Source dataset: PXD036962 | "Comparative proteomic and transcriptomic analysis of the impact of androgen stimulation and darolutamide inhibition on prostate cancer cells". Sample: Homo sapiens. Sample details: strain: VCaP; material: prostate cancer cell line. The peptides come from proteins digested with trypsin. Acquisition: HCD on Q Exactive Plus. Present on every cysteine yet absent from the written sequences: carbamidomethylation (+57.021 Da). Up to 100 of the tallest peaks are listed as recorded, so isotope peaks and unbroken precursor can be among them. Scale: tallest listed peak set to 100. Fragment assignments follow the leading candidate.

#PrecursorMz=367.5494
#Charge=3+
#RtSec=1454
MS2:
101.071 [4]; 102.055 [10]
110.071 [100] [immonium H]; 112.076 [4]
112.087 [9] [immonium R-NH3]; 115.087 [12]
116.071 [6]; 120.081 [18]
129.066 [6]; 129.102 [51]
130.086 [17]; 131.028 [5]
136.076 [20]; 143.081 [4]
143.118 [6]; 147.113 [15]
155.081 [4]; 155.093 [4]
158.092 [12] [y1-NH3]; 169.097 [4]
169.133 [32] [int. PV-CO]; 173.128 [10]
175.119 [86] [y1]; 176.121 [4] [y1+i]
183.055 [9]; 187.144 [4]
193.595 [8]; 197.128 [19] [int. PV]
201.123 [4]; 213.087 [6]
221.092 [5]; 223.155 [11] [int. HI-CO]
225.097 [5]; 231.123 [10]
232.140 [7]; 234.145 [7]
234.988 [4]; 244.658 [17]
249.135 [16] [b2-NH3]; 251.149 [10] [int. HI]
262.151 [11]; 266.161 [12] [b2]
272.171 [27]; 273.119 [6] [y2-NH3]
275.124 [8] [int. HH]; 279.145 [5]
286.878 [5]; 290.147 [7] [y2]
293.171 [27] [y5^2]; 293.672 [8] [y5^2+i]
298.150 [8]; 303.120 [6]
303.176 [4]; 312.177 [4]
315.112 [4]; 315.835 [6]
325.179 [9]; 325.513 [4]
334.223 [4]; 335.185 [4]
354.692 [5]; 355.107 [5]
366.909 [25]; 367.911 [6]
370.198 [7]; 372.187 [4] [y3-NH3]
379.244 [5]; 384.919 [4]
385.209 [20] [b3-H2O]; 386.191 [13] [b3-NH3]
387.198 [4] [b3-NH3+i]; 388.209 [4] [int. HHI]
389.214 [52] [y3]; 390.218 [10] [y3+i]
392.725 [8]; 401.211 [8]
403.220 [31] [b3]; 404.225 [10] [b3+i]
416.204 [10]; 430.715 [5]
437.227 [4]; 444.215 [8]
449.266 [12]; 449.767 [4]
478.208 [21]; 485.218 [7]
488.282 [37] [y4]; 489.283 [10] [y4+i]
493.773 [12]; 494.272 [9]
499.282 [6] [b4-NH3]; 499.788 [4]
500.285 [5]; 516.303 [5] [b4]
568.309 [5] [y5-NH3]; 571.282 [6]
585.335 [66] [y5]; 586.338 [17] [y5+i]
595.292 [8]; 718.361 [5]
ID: KHHIPVVDR
ID confidence: near certain, 99%
Modified residues: none
Error: +1.2 ppm
Bond coverage: 7 of 8
Source protein: Ribosome biogenesis protein BMS1 homolog (BMS1, Q14692)